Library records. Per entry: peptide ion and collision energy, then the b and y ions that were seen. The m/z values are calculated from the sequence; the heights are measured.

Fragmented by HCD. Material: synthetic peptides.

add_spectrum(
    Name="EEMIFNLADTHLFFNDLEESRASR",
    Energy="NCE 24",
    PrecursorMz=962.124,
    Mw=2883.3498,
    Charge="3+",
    MZ=[175.119, 259.092, 288.664, 390.133, 503.217, 576.321, 588.784, 650.285, 662.318, 705.364, 735.852, 764.328, 792.394, 860.924, 877.412, 911.448, 947.490, 968.961, 1004.480, 1061.022, 1062.517, 1118.043, 1191.577, 1248.119, 1313.640],
    y=[35, 488, 56, 799, 297, 41, 47, 150, 66, 38, 150, 91, 60, 115, 260, 291, 102, 319, 829, 318, 117, 687, 999, 173, 91],
    annotation=["y1", "b2", "y5++", "b3", "b4", "y5", "y10++", "b5", "y11++", "y6", "y12++", "b6", "y13++", "y14++", "b7", "y15++", "y8", "y16++", "y17++", "y18++", "y9", "y19++", "y20++", "y21++", "y22++"]
)

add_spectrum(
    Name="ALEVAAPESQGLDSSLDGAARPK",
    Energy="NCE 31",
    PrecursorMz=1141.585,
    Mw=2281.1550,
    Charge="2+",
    MZ=[185.128, 244.166, 314.171, 400.267, 413.239, 471.304, 484.277, 555.314, 599.362, 714.389, 751.384, 815.905, 827.473, 864.432, 899.950, 914.505, 935.469, 985.003, 996.500, 1001.537, 1049.524, 1116.564, 1229.648, 1286.670, 1414.729, 1501.760, 1630.803, 1727.856, 1798.893, 1869.930],
    y=[360, 97, 632, 80, 289, 64, 455, 224, 859, 84, 97, 38, 57, 857, 290, 84, 165, 55, 31, 453, 45, 203, 65, 395, 78, 185, 48, 999, 180, 172],
    annotation=["b2", "y2", "b3", "y3", "b4", "y4", "b5", "b6", "y6", "y7", "y15++", "y16++", "y8", "y17++", "y18++", "y9", "y19++", "y20++", "b10", "y10", "y21++", "y11", "y12", "y13", "y14", "y15", "y16", "y17", "y18", "y19"]
)

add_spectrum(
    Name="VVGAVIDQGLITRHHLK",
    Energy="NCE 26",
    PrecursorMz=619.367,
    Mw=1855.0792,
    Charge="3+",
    MZ=[147.113, 199.144, 256.166, 260.197, 327.203, 426.271, 601.859, 659.373, 715.915, 765.449, 800.968, 829.478, 879.013],
    y=[28, 100, 23, 12, 49, 12, 35, 39, 162, 158, 26, 999, 96],
    annotation=["y1", "b2", "b3", "y2", "b4", "b5", "y10++", "y11++", "y12++", "y13++", "y14++", "y15++", "y16++"]
)

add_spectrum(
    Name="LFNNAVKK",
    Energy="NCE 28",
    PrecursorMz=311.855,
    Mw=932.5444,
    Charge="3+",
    MZ=[147.113, 275.208, 337.203, 374.276, 410.737, 445.313, 559.356, 673.399],
    y=[827, 904, 294, 510, 440, 287, 716, 999],
    annotation=["y1", "y2", "y6++", "y3", "y7++", "y4", "y5", "y6"]
)

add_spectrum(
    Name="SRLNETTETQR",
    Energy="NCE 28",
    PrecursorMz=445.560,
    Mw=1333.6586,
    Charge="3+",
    MZ=[175.119, 202.616, 236.137, 244.140, 267.138, 300.659, 303.178, 317.661, 351.182, 357.224, 368.185, 401.706, 404.225, 471.267, 533.268, 600.310, 634.315, 701.358, 735.363, 802.405, 864.406, 931.448],
    y=[134, 42, 13, 114, 6, 75, 112, 96, 117, 63, 24, 9, 783, 402, 999, 626, 942, 228, 217, 73, 11, 26],
    annotation=["y1", "y3++", "b4++", "b2", "y4++", "b5++", "y2", "y5++", "b6++", "b3", "y6++", "b7++", "y3", "b4", "y4", "b5", "y5", "b6", "y6", "b7", "y7", "b8"]
)

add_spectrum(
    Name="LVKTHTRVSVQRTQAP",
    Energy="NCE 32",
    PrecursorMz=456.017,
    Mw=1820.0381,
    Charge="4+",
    MZ=[116.071, 187.108, 213.160, 442.302, 460.588, 468.293, 493.275, 494.271, 502.967, 511.809, 536.969, 545.653, 561.343, 569.332, 569.992, 571.325, 572.315, 621.849, 690.379, 700.374, 740.903, 804.950, 817.976],
    y=[999, 119, 95, 25, 32, 11, 42, 17, 54, 37, 109, 439, 16, 130, 125, 11, 20, 52, 107, 25, 182, 15, 97],
    annotation=["y1", "y2", "b2", "b4", "y12+++", "b8++", "y9++", "y13+++", "b13+++", "b9++", "y14+++", "b14+++", "b10++", "b15+++", "y15+++", "y10++", "y5", "y11++", "y12++", "y6", "y13++", "y14++", "b14++"]
)

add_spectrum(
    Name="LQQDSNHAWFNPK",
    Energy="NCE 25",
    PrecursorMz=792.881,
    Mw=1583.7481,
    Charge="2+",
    MZ=[147.113, 242.150, 244.166, 358.208, 370.208, 505.277, 672.310, 691.356, 736.339, 762.393, 823.369, 894.406, 899.452, 1080.486, 1100.527, 1215.554, 1227.554, 1341.597, 1343.613],
    y=[45, 670, 980, 414, 79, 280, 999, 410, 499, 359, 209, 353, 292, 293, 301, 383, 344, 880, 634],
    annotation=["y1", "b2", "y2", "y3", "b3", "y4", "y11++", "y5", "y12++", "y6", "b7", "b8", "y7", "b9", "y9", "y10", "b10", "b11", "y11"]
)

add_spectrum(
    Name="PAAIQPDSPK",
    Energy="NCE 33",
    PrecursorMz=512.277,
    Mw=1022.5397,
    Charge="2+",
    MZ=[147.113, 169.097, 240.134, 244.166, 331.198, 353.218, 446.225, 481.277, 543.277, 671.336, 784.420, 855.457, 926.494],
    y=[244, 803, 918, 318, 297, 245, 132, 124, 929, 354, 332, 999, 726],
    annotation=["y1", "b2", "b3", "y2", "y3", "b4", "y4", "b5", "y5", "y6", "y7", "y8", "y9"]
)

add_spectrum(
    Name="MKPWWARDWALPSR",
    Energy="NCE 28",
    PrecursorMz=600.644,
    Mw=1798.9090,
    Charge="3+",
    MZ=[175.119, 236.648, 260.143, 357.195, 359.204, 472.288, 500.770, 536.288, 543.325, 629.328, 721.364, 722.368, 729.404, 769.890, 770.894, 813.406, 834.942, 844.431],
    y=[8, 2, 83, 2, 20, 8, 5, 16, 7, 91, 4, 65, 19, 4, 999, 8, 16, 5],
    annotation=["y1", "y4++", "b2", "b3", "y3", "y4", "y8++", "y9++", "y5", "y10++", "b11++", "y11++", "y6", "b12++", "y12++", "b13++", "y13++", "y7"]
)

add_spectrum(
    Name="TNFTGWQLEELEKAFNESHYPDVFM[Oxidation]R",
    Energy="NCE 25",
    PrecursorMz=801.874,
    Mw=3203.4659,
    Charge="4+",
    MZ=[175.119, 216.098, 363.166, 390.689, 464.214, 469.223, 472.221, 521.235, 540.750, 568.291, 584.266, 586.275, 629.289, 648.788, 666.984, 683.318, 705.809, 707.315, 709.998, 753.013, 754.687, 779.343, 780.371, 790.707, 809.041, 814.862, 833.393, 835.373, 878.909, 895.420, 914.427, 943.431, 943.434, 948.110, 948.457, 997.132, 999.973, 1035.147, 1064.494, 1080.493, 1129.015, 1185.557, 1249.586, 1371.137],
    y=[10, 999, 263, 14, 121, 8, 13, 25, 27, 45, 52, 15, 7, 5, 9, 7, 15, 19, 20, 36, 13, 29, 208, 76, 14, 34, 133, 10, 23, 134, 478, 68, 68, 390, 619, 357, 13, 18, 19, 8, 26, 35, 11, 4],
    annotation=["y1", "b2", "b3", "y6++", "b4", "y3", "y7++", "b5", "y8++", "y4", "y9++", "y14+++", "y15+++", "y10++", "y16+++", "y5", "y11++", "b6", "y17+++", "y18+++", "b19+++", "y12++", "y6", "y19+++", "b20+++", "y13++", "y20+++", "b7", "y14++", "y21+++", "y22+++", "y15++", "y7", "y23+++", "b8", "y24+++", "y16++", "y25+++", "y17++", "y8", "y18++", "y19++", "y20++", "y22++"]
)

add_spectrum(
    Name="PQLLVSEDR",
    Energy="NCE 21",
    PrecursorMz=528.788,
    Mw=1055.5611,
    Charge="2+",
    MZ=[175.119, 226.119, 290.146, 339.203, 419.188, 452.287, 480.261, 506.221, 551.355, 605.289, 638.387, 718.373, 767.430, 831.457, 882.457, 959.516],
    y=[97, 999, 117, 502, 37, 274, 102, 398, 215, 460, 21, 499, 44, 887, 61, 103],
    annotation=["y1", "b2", "y2", "b3", "y3", "b4", "y8++", "y4", "b5", "y5", "b6", "y6", "b7", "y7", "b8", "y8"]
)

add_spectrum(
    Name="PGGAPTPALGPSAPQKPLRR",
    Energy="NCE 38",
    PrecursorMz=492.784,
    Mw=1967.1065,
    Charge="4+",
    MZ=[155.081, 175.119, 212.103, 271.182, 283.140, 380.193, 383.900, 399.259, 402.907, 447.785, 481.241, 483.304, 526.820, 541.357, 575.346, 578.293, 586.344, 603.857, 649.330, 660.399, 669.452, 695.917, 744.444, 762.414, 894.563, 1052.632],
    y=[102, 248, 127, 10, 531, 69, 103, 12, 10, 279, 366, 114, 313, 85, 654, 16, 11, 999, 255, 386, 12, 164, 115, 13, 53, 13],
    annotation=["b2", "y1", "b3", "y4++", "b4", "b5", "y10+++", "y6++", "y11+++", "y7++", "b6", "y8++", "y9++", "y4", "y10++", "b7", "y17+++", "y11++", "b8", "y12++", "y5", "y13++", "y14++", "b9", "y7", "y9"]
)